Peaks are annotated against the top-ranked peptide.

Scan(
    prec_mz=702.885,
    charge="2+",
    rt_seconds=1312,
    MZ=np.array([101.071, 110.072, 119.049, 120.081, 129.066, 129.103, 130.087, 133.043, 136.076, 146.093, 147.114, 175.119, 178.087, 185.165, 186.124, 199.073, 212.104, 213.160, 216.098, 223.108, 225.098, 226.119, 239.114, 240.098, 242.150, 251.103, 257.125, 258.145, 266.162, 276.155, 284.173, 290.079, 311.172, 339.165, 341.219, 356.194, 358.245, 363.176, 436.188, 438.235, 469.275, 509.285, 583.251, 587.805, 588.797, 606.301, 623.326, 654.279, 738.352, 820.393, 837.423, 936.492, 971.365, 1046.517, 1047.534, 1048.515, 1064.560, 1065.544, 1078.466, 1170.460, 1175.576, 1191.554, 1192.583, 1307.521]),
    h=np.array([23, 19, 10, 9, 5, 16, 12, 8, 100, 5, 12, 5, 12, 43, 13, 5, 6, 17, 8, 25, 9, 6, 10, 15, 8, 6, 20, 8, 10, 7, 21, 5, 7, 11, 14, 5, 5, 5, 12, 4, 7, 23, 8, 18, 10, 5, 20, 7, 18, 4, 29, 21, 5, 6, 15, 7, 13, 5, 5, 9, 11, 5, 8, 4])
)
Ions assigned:
m/z 185.17: a2
m/z 837.42: y7
m/z 509.29: y4
m/z 101.07: imm. Q
m/z 936.49: y8
m/z 284.17: y2
m/z 623.33: y5
m/z 257.13: internal QQ
m/z 110.07: imm. H
m/z 587.81: y10-H2O++
m/z 738.35: y6
m/z 213.16: b2
m/z 129.10: y1-H2O
m/z 1047.53: y9-NH3
m/z 341.22: b3
m/z 1064.56: y9
m/z 130.09: y1-NH3
m/z 147.11: y1
m/z 1175.58: y10-NH3
m/z 266.16: y2-H2O
m/z 242.15: internal IQ
m/z 469.28: b4
m/z 226.12: internal PQ
m/z 212.10: internal NP
m/z 356.19: internal QQV
m/z 363.18: internal PQH
m/z 606.30: y5-NH3
m/z 820.39: y7-NH3
Best hit: VIQQVVDNPQHK 99%
Molecular formula: C61H101N19O19
Theoretical neutral mass: 1403.7521 Da
Share of listed intensity explained: 52%
Source protein: BPI fold-containing family A member 2 (BPIFA2, Q96DR5)
Location: 231-242
Termini: one end was not made by the enzyme
Order taken from the database: V1-I2, P9-Q10

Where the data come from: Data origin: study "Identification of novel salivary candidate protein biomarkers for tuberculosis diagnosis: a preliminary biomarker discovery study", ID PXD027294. Organism of origin: Homo sapiens. Experimental condition: material: saliva. The digest was prepared with trypsin. Instrument used: Q Exactive. Fragmentation used: HCD.